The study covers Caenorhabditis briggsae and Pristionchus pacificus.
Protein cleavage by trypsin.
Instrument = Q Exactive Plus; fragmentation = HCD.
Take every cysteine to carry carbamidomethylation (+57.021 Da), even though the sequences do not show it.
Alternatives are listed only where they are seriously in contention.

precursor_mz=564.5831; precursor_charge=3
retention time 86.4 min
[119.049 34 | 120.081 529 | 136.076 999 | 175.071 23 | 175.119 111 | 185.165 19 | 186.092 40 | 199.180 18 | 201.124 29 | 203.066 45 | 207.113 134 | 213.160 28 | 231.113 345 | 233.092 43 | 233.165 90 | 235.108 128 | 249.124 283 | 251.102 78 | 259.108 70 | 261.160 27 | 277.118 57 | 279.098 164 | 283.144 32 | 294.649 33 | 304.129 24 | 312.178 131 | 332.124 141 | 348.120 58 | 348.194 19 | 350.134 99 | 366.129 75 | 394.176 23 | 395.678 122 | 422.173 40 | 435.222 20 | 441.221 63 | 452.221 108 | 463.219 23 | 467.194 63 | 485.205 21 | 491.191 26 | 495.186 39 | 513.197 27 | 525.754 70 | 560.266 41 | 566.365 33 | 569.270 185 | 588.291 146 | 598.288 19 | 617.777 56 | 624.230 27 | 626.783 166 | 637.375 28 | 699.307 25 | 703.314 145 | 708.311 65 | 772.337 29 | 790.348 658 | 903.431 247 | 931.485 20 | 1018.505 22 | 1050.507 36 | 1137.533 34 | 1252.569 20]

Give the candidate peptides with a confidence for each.
* EFYDSFISDFEHR	high, 99%

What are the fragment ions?
immonium F 120.08
immonium Y 136.08
internal-DS-CO 175.07
y(1) 175.12
internal-IS 201.12
internal-DS 203.07
internal-SF-CO 207.11
internal-FI-CO 233.17
internal-SF 235.11
a(2) 249.12
internal-YD-CO 251.10
b(2)-H2O 259.11
internal-FI 261.16
b(2) 277.12
internal-YD 279.10
y(4)(2+) 294.65
y(2) 312.18
internal-DSF-H2O 332.12
internal-YDS-H2O 348.12
internal-SFI 348.19
internal-DSF 350.13
internal-YDS 366.13
y(6)(2+) 395.68
b(3)-H2O 422.17
internal-SFIS 435.22
y(3) 441.22
y(7)(2+) 452.22
internal-DSFI 463.22
internal-FYDS 513.20
y(8)(2+) 525.75
y(9)-H2O(2+) 560.27
y(9)(2+) 569.27
y(4) 588.29
y(10)-H2O(2+) 617.78
b(5)-H2O 624.23
y(10)(2+) 626.78
y(11)-H2O(2+) 699.31
y(5) 703.31
y(11)(2+) 708.31
y(6)-H2O 772.34
y(6) 790.35
y(7) 903.43
y(8) 1050.51
y(9) 1137.53
y(10) 1252.57

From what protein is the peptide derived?
26S proteasome non-ATPase regulatory subunit 13 (WBGene00112274, A0A2A6B9J5, Pristionchus pacificus), residues 62 to 74.